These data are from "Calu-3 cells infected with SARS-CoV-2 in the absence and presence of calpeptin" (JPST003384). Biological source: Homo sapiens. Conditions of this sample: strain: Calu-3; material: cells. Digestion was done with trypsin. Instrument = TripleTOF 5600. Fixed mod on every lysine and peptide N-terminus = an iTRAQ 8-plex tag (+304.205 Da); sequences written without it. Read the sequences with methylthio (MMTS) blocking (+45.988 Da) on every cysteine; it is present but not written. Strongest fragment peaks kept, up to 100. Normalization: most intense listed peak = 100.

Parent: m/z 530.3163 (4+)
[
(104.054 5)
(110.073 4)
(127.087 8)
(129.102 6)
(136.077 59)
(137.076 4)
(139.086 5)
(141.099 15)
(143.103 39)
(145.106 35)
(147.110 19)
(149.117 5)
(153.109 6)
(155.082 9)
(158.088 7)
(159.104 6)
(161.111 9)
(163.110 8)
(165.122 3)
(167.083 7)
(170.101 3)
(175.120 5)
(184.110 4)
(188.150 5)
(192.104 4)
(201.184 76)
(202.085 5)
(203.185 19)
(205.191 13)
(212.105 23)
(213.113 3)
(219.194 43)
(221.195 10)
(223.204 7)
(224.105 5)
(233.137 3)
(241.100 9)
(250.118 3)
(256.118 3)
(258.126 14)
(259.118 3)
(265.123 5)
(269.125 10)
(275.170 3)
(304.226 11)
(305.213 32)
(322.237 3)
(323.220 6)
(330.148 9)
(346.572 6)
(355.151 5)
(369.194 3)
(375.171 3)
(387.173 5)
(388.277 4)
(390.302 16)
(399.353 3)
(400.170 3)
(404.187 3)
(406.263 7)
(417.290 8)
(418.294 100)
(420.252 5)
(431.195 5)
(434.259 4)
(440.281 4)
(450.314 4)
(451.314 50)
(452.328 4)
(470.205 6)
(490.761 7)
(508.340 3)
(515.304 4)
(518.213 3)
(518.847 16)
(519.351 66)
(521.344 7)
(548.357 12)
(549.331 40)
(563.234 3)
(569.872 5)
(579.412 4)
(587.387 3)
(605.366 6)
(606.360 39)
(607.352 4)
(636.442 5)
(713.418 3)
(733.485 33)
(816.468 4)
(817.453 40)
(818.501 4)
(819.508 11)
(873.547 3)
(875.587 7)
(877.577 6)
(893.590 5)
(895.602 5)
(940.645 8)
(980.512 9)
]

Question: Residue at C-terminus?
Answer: Lysine (K).

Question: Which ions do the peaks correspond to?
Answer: 451.31 is y1+, 940.65 is y3+, 519.35 is y4++, 346.57 is y4+++, 569.87 is y5++, 418.29 is b1+, 549.33 is b2+, 606.36 is b3+, 817.45 is b5+, 980.51 is b6+, 390.30 is a1+, 521.34 is a2+, 269.13 is int(GPN), 104.05 is M immonium, 136.08 is Y immonium, 305.21 is intact tag

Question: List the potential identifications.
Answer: IMGPNYTPGKK
Conf.: firm
Other contenders: -

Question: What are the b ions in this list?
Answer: b1, b2, b3, b5 and b6.

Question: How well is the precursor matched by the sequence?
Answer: With a calculated m/z of 530.3182, the error comes to -3.5 ppm.

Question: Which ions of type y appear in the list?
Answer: y1, y3, y4 and y5.